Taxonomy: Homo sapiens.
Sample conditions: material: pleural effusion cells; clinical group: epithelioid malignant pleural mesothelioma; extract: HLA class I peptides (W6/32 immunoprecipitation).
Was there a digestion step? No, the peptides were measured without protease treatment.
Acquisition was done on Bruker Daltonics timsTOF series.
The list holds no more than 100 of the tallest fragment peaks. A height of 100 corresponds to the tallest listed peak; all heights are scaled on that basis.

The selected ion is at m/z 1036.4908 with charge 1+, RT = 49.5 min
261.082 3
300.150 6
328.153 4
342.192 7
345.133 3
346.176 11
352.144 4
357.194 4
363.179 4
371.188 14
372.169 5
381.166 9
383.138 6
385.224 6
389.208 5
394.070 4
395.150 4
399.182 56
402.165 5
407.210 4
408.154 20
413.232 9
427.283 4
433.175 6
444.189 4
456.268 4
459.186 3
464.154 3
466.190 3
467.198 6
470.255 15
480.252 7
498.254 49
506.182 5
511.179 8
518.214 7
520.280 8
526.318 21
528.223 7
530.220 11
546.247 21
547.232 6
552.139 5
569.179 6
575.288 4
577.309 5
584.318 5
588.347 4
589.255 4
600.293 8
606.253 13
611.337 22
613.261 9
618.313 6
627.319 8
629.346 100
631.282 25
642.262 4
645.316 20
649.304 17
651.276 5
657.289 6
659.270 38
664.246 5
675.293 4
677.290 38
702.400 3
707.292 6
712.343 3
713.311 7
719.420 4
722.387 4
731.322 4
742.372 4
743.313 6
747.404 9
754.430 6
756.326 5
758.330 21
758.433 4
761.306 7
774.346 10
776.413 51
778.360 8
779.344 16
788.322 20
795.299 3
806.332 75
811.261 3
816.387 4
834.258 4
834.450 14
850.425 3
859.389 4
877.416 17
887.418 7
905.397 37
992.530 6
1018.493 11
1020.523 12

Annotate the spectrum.
629.35: y6
806.33: b7
399.18: int(PTAE)
776.41: y7
498.25: int(PTAEV)
677.29: b6
905.40: b8
611.34: y6-H2O
788.32: b7-H2O
408.15: b3
649.30: a6
877.42: a8
606.25: b5
346.18: int(FPT)
1018.49: parent-H2O
413.23: y4-H2O
300.15: int(AEV)

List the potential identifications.
MEFPTAEVL (almost certain)

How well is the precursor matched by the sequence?
Against the calculated m/z of 1036.5020, the error is -10.8 ppm.

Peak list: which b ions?
b3, b5, b6, b7 and b8.

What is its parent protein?
Zinc finger SWIM domain-containing protein 1 (ZSWIM1, Q9BR11), residues 159 to 167.

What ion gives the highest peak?
m/z 629.346 is labelled y6, which refers to the last 6 residues (PTAEVL), charge 1+.